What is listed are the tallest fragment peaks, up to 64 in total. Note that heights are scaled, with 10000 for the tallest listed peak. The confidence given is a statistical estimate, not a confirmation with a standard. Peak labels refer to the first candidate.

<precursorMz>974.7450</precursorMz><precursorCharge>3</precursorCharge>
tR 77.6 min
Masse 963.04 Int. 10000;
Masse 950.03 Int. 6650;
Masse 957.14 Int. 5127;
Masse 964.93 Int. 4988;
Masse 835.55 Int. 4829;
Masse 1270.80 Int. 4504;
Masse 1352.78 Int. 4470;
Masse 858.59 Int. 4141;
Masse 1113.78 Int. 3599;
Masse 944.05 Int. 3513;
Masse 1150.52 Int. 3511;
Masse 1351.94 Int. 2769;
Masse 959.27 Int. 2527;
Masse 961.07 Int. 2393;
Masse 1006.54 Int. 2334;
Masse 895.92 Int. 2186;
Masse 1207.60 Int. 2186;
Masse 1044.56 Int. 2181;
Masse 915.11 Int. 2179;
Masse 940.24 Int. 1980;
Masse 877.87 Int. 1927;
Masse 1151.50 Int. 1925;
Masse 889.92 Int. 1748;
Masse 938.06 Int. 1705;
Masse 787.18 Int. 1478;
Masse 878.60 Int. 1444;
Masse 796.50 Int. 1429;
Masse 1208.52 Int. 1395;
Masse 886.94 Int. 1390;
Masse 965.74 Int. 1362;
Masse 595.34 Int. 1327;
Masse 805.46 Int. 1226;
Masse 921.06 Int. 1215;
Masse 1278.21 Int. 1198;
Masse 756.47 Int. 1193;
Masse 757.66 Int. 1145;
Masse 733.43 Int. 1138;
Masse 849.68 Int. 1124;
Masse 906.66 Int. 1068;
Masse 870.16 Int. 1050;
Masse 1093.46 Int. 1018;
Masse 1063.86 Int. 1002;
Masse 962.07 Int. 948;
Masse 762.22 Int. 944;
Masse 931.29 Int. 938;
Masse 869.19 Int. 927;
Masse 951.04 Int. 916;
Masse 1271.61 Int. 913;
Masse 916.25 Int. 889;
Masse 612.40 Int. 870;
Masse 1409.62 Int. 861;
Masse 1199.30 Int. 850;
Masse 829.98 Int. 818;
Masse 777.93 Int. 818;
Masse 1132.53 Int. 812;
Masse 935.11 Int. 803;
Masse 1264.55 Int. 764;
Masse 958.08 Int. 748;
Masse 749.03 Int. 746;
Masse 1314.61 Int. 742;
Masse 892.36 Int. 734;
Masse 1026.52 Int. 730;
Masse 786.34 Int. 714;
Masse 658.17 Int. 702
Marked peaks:
* 835.55 = y10
* 892.36 = y11
* 1006.54 = y13
* 1093.46 = y14
* 1150.52 = y15
* 786.34 = y20^2
* 829.98 = y21^2
* 858.59 = y22^2
* 940.24 = y23^2
* 612.40 = b3
* 756.47 = b5
* 1207.60 = b10
* 1264.55 = b11
* 805.46 = b16^2
* 886.94 = b17^2
* 959.27 = b19^2
* 1270.80 = b28^2
* 1132.53 = y15-H2O
* 749.03 = y19-H2O^2
* 1026.52 = b9-H2O
* 906.66 = b18-H2O^2
* 950.03 = b19-H2O^2
* 1044.56 = b9 or b22^2
* 1151.50 = y15 13C
* 1208.52 = b10 13C
Sequences that fit:
- [+304.2071]-GSYGSGGSSYGSGGGSYGSGGGGGGHGSYGSG, probability 0.99
Modifications: a TMTpro tag on the N-terminus; Elemental formula: C113[13C]7H169N35[15N]2O49; Calculated mass: 2921.2045 Da; Precursor mass error: +3.0 ppm; Share of listed intensity explained: 41%; Backbone bonds with an ion: 13 of 31; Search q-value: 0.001; Protein's organism: Homo sapiens

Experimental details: The specimen is from Homo sapiens. Sample details: strain: HEK293A; material: cells; extract: streptavidin pulldown of biotinylated proteins; multiplexed conditions: Galphaq(Q209L)-TurboID, Galphaq(wild type)-TurboID, TurboID-CaaX control. The peptides come from proteins digested with trypsin. Instrument used: Orbitrap Fusion. Fragmentation used: CID. MS2 resolution: low (0.5 m/z tolerance).